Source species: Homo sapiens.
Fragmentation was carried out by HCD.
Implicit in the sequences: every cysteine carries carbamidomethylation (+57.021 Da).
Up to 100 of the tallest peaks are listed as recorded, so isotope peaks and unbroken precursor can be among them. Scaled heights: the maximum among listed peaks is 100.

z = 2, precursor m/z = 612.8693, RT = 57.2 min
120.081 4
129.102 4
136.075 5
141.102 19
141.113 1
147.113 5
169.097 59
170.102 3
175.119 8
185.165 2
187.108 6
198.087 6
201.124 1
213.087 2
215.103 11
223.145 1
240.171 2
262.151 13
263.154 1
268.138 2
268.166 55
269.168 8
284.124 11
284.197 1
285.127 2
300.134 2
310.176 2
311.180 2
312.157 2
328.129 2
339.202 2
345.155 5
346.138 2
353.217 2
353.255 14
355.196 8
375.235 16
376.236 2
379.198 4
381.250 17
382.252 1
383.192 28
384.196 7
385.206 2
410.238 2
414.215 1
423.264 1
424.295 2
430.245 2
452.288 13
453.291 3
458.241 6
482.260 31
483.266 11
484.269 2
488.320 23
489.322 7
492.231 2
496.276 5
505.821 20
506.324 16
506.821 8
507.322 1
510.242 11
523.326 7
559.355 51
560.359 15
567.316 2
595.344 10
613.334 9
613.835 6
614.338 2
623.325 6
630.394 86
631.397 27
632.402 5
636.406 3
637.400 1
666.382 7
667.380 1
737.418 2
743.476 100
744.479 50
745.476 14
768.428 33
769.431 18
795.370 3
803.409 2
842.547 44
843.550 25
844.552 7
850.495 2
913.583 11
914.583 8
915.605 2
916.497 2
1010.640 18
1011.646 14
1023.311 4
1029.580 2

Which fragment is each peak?
* 175.119 = y_1
* 262.151 = y_2
* 375.235 = y_3
* 488.320 = y_4
* 559.355 = y_5
* 630.394 = y_6
* 743.476 = y_7
* 842.547 = y_8
* 913.583 = y_9
* 1010.640 = y_10
* 505.821 = y_10^2+
* 215.103 = b_2
* 312.157 = b_3
* 383.192 = b_4
* 482.260 = b_5
* 595.344 = b_6
* 666.382 = b_7
* 737.418 = b_8
* 187.108 = a_2
* 355.196 = a_4
* 141.102 = int(PA-28)
* 169.097 = int(PA)
* 201.124 = int(IS)
* 213.087 = int(DP)
* 268.166 = int(PAV)
* 284.124 = int(DPA)
* 284.197 = int(AVI)
* 381.250 = int(PAVI)
* 452.288 = int(PAVIA)
* 523.326 = int(PAVIAA)
* 170.102 = int(PA) isotope
* 263.154 = y_2 isotope
* 269.168 = int(PAV) isotope
* 285.127 = int(DPA) isotope
* 376.236 = y_3 isotope
* 382.252 = int(PAVI) isotope
* 384.196 = b_4 isotope
* 453.291 = int(PAVIA) isotope
* 483.266 = b_5 isotope
* 484.269 = b_5 2nd isotope
* 489.322 = y_4 isotope
* 506.324 = y_10^2+ isotope
* 506.821 = y_10^2+ 2nd isotope
* 507.322 = y_10^2+ 3rd isotope
* 560.359 = y_5 isotope
* 631.397 = y_6 isotope
* 632.402 = y_6 2nd isotope
* 667.380 = b_7 isotope
* 744.479 = y_7 isotope
* 843.550 = y_8 isotope
* 844.552 = y_8 2nd isotope
* 914.583 = y_9 isotope
* 1011.646 = y_10 isotope

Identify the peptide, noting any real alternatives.
VDPAVIAAIISR - 99%

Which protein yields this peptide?
Lysozyme g-like protein 2 (LYG2, Q86SG7), residues 93 to 104.

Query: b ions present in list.
b2, b3, b4, b5, b6, b7 and b8.

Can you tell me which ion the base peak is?
Peak m/z 743.476 -> y_7: the last 7 residues (IAAIISR), charge 1+.